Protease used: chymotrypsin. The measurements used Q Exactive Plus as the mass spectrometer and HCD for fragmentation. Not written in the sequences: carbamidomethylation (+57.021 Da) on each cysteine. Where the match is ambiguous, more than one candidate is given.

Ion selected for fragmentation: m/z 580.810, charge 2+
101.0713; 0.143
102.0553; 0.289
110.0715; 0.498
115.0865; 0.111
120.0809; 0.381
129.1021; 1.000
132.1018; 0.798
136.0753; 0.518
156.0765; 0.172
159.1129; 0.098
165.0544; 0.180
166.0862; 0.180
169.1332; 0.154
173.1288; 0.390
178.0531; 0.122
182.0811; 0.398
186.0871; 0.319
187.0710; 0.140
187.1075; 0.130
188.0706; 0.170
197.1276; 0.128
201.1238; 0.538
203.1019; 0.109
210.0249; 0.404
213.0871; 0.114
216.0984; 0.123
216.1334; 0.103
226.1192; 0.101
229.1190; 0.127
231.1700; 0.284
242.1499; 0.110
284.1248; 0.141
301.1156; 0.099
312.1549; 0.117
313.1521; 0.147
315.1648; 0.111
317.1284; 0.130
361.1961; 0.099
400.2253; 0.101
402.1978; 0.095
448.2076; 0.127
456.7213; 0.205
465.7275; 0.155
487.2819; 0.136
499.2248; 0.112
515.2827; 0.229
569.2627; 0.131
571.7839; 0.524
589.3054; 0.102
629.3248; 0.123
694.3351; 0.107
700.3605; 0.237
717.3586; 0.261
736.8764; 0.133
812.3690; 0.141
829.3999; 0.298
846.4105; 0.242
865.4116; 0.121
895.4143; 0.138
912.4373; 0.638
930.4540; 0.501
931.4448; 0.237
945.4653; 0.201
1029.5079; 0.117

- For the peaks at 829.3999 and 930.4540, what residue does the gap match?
  With a residue mass of 101.0477, threonine (T) matches the gap of 101.0541.

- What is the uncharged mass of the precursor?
  The expression (m/z − 1.00728) × 2 evaluates to 1159.605 Da.

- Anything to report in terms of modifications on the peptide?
  No, nothing to report.

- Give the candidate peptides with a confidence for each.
  1. SKDAINAETVL (0.99)

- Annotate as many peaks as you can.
  - 102.06: immonium E
- 132.10: y1
- 216.13: b2
- 231.17: y2
- 313.15: b3-18
- 315.16: b6^2
- 402.20: b4
- 456.72: b9-18^2
- 465.73: b9^2
- 515.28: b5
- 629.32: b6
- 700.36: b7
- 812.37: b8-17
- 829.40: b8
- 912.44: b9-18
- 930.45: b9
- 1029.51: b10

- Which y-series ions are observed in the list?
  y1 and y2.